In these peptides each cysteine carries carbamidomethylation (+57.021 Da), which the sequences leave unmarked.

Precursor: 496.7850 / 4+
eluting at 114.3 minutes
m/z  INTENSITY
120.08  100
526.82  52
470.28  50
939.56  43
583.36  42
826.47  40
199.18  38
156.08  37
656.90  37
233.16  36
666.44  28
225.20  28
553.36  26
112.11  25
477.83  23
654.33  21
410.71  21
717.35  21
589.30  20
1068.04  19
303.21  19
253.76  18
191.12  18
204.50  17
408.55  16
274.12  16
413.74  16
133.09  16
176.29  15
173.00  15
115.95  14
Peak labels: y2 +KR = 303.21, y4 +LH = 553.36, y5 +L = 666.44, y6 +C = 826.47, y6 2+ = 413.74, y7 +L = 939.56, y7 2+ = 470.28, y8 2+ +L = 526.82, y9 2+ +L = 583.36, y10 2+ +F = 656.90, b8-H2O = 654.33, int. LC = 274.12, imm(F) = 120.08
Proposed sequence: NSSLAGAAFLLLCLLHKR (90%)
Mods: only the fixed ones
Molecular formula: C89H150N26O23S
Monoisotopic mass: 1983.1088 Da
Mass error: +1.1 ppm
Matched intensity: 55%
Cleavages seen: 8 of 17
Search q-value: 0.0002
Source protein: ATP-binding cassette sub-family D member 3 (ABCD3, P28288)
Position in protein: 12-29
Organism: Homo sapiens
Stretches of unproven order: N1-A8, L15-H16, K17-R18

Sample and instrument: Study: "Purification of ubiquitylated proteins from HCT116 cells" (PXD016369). Species sampled: Homo sapiens. Urea lysis with bortezomib; ubiquitylated proteins captured with biotinylated TR-TUBE and streptavidin beads, trypsin digestion, K-ε-GG antibody enrichment of di-Gly peptides, SDB/GC desalting; label-free LC-MS/MS on Q Exactive. Conditions of this sample: strain: HCT116; material: cells; health: colon carcinoma; treatment: untreated; dose: 0 M; time: 0 min; extract: di-Gly peptide enrichment of TUBE-captured ubiquitylated proteins. The digesting enzyme was trypsin. Tandem mass spectra were obtained on Q Exactive.